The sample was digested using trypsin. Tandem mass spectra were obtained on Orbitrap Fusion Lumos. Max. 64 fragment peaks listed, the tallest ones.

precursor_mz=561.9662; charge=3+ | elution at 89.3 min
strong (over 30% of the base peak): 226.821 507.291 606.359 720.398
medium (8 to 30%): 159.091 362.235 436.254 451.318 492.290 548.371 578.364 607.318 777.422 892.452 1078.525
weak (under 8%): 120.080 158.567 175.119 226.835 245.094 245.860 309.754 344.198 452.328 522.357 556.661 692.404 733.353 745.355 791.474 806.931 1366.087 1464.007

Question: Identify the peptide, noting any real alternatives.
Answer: [TMTpro]-MAVWDGLDFGLR (near certain)

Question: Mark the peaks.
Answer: 606.359 is b3 | 720.398 is y6 | 507.291 is b2 | 159.091 is immonium W | 492.290 is y4 | 892.452 is y8 | 777.422 is y7 | 607.318 is y5 | 436.254 is b1 | 1078.525 is y9 | 578.364 is a3 | 120.080 is immonium F | 175.119 is y1